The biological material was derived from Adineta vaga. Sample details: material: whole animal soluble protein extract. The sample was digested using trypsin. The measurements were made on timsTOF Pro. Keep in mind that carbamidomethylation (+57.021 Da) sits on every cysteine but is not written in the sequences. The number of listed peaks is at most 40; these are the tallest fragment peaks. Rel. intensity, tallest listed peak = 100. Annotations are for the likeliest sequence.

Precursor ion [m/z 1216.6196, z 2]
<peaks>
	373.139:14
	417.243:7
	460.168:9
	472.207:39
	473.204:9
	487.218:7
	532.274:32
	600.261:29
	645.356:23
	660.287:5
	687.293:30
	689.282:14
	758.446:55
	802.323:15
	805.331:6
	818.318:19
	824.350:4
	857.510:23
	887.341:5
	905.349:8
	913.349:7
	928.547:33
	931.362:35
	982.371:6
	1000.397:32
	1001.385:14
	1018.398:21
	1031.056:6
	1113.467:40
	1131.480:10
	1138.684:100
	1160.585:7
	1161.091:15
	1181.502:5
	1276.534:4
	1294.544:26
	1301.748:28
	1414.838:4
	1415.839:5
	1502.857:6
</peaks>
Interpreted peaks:
417.243	y3
532.274	y4
645.356	y5
758.446	y6
857.510	y7
928.547	y8
1138.684	y10
1301.748	y11
1414.838	y12
373.139	b4
472.207	b5
600.261	b6
687.293	b7
802.323	b8
931.362	b9
1018.398	b10
1131.480	b11
1294.544	b12
913.349	b9-H2O
1000.397	b10-H2O
1113.467	b11-H2O
1276.534	b12-H2O
460.168	internal QSDE
1415.839	y12 13C
Peptide call: (ac)-ASGDVQSDESLYPIAVLIDELR
Estimated confidence: secure
Modified residues: acetylation on the N-terminus; Mass error: +5.3 ppm; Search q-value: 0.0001; Order not shown by the fragments: A1-D4, P13-I14, E20-R22